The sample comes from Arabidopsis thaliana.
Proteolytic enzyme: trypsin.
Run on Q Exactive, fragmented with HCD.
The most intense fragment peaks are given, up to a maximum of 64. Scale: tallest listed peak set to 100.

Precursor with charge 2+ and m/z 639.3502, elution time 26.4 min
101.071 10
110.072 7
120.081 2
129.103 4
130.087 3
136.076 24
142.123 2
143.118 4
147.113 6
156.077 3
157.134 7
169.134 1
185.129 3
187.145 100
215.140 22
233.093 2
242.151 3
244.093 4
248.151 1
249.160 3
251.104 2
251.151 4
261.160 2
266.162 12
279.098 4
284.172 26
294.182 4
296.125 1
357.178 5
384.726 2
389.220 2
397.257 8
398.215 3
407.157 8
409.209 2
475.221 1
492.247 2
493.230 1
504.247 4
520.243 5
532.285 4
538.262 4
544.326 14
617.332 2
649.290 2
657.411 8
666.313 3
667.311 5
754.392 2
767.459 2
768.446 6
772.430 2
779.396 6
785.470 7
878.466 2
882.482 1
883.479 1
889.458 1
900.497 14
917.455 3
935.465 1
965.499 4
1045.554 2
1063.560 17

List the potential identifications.
TLYDQIFIHK, very high

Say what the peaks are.
y1 (147.113); y2 (284.172); y3 (397.257); y4 (544.326); y5 (657.411); y6 (785.470); y7 (900.497); y8 (1063.560); y8^2 (532.285); b2 (215.140); b4 (493.230); y1-H2O (129.103); y1-NH3 (130.087); y2-H2O (266.162); y6-NH3 (768.446); y6-NH3^2 (384.726); y7-H2O (882.482); y8-H2O (1045.554); b4-H2O (475.221); a2 (187.145); internal QI (242.151); internal DQ (244.093); internal YD-CO (251.104); internal IH (251.151); internal IF (261.160); internal YD (279.098); internal DQI (357.178); internal QIF (389.220); internal YDQ (407.157); internal DQIF (504.247); internal LYDQ (520.243); Imm-Q (101.071); Imm-H (110.072); Imm-F (120.081); Imm-Y (136.076); y7-H2O 13C (883.479)

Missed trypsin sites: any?
No missed cleavages.

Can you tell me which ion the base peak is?
m/z 187.145 is identified as a2, representing the first 2 residues (TL), charge 1+, minus CO.